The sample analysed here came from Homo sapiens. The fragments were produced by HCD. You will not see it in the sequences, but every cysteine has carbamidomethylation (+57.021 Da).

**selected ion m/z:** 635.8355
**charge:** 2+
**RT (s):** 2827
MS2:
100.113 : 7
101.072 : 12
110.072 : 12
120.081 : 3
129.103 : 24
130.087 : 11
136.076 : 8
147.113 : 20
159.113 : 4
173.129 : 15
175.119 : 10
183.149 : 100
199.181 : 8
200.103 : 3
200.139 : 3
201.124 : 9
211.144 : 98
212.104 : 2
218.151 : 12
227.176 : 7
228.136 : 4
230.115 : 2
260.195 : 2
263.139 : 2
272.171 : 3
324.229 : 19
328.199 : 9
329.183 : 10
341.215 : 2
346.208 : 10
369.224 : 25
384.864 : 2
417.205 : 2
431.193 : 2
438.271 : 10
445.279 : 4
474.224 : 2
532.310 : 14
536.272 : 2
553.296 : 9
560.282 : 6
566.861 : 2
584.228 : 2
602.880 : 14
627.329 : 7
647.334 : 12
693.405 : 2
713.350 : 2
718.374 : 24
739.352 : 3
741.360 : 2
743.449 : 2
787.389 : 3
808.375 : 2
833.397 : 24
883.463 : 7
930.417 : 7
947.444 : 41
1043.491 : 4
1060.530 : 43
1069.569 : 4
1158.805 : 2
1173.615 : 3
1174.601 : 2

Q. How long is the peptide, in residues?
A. Number of residues: 12.

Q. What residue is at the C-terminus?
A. It is lysine (K).

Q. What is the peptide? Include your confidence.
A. PLLNN(+0.98)ADSVQAK
ID confidence: 99%

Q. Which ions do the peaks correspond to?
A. y1 147.113; y2 218.151; y3 346.208; y4 445.279; y5 532.310; y6 647.334; y7 718.374; y8 833.397; y8++ 417.205; y9 947.444; y9++ 474.224; y10 1060.530; y11 1173.615; b2 211.144; b3 324.229; b4 438.271; b5 553.296; y1-H2O 129.103; y1-NH3 130.087; y2-H2O 200.139; y2-NH3 201.124; y3-H2O 328.199; y3-NH3 329.183; y9-NH3 930.417; y10-NH3 1043.491; b5-NH3 536.272; a2 183.149; parent-NH3++ 627.329; LL-CO internal 199.181; QA internal 200.103; LL internal 227.176; LN internal 228.136; immonium Q 101.072

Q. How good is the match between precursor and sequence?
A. A theoretical m/z of 635.8355 puts the error at 0.0 ppm.

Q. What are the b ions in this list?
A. b2, b3, b4 and b5.

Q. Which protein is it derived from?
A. Poly [ADP-ribose] polymerase 1 (PARP1, P09874), residues 750 to 761.

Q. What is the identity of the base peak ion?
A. The signal at m/z 183.149 corresponds to a2, namely the first 2 residues (PL), charge 1+, minus CO.